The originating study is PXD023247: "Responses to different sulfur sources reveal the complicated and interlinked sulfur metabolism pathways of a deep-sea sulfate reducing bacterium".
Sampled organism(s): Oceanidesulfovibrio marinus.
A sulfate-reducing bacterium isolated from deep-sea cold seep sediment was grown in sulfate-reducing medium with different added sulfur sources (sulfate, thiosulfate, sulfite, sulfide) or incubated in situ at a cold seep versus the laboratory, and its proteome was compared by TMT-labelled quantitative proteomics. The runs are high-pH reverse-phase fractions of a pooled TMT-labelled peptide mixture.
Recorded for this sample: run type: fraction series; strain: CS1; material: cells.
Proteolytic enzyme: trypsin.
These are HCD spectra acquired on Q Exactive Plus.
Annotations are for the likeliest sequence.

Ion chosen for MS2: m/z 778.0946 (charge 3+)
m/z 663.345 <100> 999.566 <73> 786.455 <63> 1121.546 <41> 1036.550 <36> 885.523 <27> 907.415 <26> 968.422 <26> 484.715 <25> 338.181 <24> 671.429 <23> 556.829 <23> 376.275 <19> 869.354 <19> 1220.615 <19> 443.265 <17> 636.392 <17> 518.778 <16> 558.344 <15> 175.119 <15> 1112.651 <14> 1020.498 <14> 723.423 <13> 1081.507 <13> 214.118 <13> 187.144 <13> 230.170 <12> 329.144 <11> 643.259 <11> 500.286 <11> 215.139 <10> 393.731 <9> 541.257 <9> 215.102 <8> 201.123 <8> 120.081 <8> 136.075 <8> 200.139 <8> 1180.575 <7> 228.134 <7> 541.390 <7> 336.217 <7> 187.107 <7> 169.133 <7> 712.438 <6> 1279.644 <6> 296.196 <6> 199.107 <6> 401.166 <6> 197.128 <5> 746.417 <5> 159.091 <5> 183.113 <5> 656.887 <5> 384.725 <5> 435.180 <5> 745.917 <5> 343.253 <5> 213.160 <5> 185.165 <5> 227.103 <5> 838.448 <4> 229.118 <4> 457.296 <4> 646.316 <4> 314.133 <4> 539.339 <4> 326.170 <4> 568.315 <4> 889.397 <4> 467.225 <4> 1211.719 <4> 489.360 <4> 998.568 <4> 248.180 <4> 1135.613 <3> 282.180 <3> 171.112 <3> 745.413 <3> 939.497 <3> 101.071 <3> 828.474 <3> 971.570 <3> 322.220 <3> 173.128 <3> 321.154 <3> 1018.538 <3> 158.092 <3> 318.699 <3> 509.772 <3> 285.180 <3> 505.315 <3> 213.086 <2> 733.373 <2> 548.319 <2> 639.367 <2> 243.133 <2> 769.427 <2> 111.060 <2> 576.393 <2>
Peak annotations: Y immonium at 136.075, y1-17 at 158.092, int(PV-28) at 169.133, int(VT-28) at 173.128, y1 at 175.119, int(VT-18) at 183.113, int(IV-28) at 185.165, int(DV-28) at 187.107, int(TI-28) at 187.144, int(PV) at 197.128, int(NI-28) at 200.139, int(VT) at 201.123, int(DP) at 213.086, int(IV) at 213.160, int(VN) at 214.118, int(DV) at 215.102, int(TI) at 215.139, int(NI) at 228.134, int(ID) at 229.118, cleaved tag at 230.170, int(LE) at 243.133, y2-17 at 321.154, int(PVE) at 326.170, int(DVN) at 329.144, y2 at 338.181, b1 at 343.253, b2 at 457.296, y3 at 467.225, b3 at 558.344, y5-17 at 646.316, y5 at 663.345, b4 at 671.429, b5-17 at 769.427, b5 at 786.455, b6 at 885.523, y7-18 at 889.397, y7 at 907.415, a7 at 971.570, b7 at 999.566, y8 at 1020.498, b8 at 1112.651, y9 at 1121.546, b9 at 1211.719, y10 at 1220.615
Hits:
#1 (tmt)-LNTIDVNIVTLEDPVEYR (0.99)
Mods: a TMT 6/10/11-plex tag on the N-terminus; Formula: C101[13C]4H171N24[15N]O34; Monoisotopic mass: 2331.2525 Da; Precursor mass error: +4.1 ppm; Bonds covered: 15 of 17; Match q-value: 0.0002; Protein's organism: Oceanidesulfovibrio marinus; Order not shown by the fragments: E12-D13, P14-V15